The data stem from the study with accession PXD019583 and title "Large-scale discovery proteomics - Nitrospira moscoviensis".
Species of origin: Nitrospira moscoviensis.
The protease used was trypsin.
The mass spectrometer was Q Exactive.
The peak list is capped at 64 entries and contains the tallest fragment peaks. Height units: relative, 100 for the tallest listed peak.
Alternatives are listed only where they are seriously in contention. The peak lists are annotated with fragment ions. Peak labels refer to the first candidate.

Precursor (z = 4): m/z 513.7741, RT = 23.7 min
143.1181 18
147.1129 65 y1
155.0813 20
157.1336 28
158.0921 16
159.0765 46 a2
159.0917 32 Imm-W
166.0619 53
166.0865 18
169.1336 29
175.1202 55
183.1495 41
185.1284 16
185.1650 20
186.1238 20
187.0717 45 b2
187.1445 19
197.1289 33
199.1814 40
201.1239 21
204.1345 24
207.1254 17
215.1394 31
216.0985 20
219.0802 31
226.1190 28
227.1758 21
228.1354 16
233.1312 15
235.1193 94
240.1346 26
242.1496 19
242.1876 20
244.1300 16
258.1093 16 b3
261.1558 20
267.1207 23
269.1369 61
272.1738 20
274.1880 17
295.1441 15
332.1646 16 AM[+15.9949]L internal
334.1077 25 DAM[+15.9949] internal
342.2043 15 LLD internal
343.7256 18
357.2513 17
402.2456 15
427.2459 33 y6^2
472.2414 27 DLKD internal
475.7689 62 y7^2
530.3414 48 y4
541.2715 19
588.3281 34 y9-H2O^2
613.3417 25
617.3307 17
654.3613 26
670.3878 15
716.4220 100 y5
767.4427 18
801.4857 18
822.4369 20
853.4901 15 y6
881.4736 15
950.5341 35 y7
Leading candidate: ADAM[+15.9949]LLDLKDPHWLNRK 90%
Modified residues: oxidation on M4
Molecular formula: C91H146N26O26S
Share of listed intensity explained: 34%
Cleavages seen: 7 of 16
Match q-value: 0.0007
Source protein: HEAT repeat domain-containing protein (NITMOv2_4495, A0A0K2GJ17)
Residues: 101-117
Measured neutral mass: 2051.067 Da
Residues the ladder does not order: A1-D2, M4-D10, L14-R16